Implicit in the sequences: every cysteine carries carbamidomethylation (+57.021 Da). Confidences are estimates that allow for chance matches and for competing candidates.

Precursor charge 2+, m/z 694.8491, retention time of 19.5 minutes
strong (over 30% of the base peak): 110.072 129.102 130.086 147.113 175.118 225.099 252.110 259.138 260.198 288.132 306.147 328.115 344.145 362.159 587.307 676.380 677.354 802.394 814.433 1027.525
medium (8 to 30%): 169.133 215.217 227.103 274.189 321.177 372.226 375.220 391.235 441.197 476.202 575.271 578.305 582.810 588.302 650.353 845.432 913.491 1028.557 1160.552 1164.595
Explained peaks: 147.113 -> y1 | 260.198 -> y2 | 375.220 -> y3 | 587.307 -> y5 | 814.433 -> y8 | 913.491 -> y9 | 1164.595 -> y11 | 582.810 -> y11++ | 225.099 -> b2 | 362.159 -> b3 | 476.202 -> b4 | 575.271 -> b5 | 802.394 -> b8 | 129.102 -> y1-H2O | 130.086 -> y1-NH3 | 344.145 -> b3-H2O | 252.110 -> internal HN | 328.115 -> internal PDD | 441.197 -> internal LPDD | 110.072 -> imm. H
Call: SHHNVGGLPDDLK 99%
Elemental formula: C59H93N19O20
Calculated mass: 1387.6844 Da
Error: -0.6 ppm
Intensity explained: 58%
Cleavages seen: 8 of 12
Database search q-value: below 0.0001
Source protein: GMP synthase [glutamine-hydrolyzing] (guaA, P9WMS7)
Location: 356-368
Species: Mycobacterium tuberculosis
Observed mass: 1387.684 Da
Order not shown by the fragments: S1-H2, G6-L8, P9-D10

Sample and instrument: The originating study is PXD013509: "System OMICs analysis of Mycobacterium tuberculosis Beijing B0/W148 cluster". The material is from Mycobacterium tuberculosis. Proteogenomic and multi-omics characterisation of Mycobacterium tuberculosis strain RUS_B0, a representative of the Beijing B0/W148 cluster, compared with reference strain H37Rv. Label-free proteomics of cultured cells was combined with genome and RNA-seq data to find expression differences, correct gene start sites and identify new genes; the H37Rv proteome came from a separate dataset. Recorded for this sample: material: cells; medium: Middlebrook 7H9 with OADC; extract: whole-cell lysate, in-gel trypsin digest. Digestion of the proteins employed trypsin. Instrument of acquisition: Q Exactive.